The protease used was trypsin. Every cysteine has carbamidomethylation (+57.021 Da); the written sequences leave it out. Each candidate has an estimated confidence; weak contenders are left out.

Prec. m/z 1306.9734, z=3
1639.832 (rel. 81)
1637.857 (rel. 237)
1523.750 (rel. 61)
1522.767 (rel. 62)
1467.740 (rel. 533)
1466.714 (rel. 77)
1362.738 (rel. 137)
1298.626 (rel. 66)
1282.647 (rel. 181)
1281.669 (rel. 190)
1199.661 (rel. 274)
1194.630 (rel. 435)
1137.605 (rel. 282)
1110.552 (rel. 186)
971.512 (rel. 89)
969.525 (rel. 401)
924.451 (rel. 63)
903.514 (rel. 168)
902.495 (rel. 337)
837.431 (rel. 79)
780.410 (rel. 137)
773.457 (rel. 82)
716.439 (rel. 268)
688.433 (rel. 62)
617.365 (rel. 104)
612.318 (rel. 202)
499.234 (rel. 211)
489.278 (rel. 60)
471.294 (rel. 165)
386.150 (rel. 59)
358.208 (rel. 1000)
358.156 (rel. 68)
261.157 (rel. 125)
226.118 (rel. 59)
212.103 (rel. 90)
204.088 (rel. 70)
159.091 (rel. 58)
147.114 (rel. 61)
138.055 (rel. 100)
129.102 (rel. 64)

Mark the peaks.
147.114	y1+
261.157	y2+
358.208	y3+
471.294	y4+
969.525	y8+
1137.605	y10+
1194.630	y11+
1281.669	y12+
1467.740	y13+
1637.857	y15+
617.365	b5+
716.439	b6+
773.457	b7+
902.495	b8+
1199.661	b11+
1362.738	b12+
1522.767	b13+
129.102	y1-H2O+
1466.714	b27-H2O++
212.103	int. PN
226.118	int. PQ
386.150	int. PQC
499.234	int. PQCI
612.318	int. PQCII
159.091	imm. W

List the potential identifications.
- KVFELVGEPSIYCTSNDDQVGIWSGPAPQCIIPNK | 99%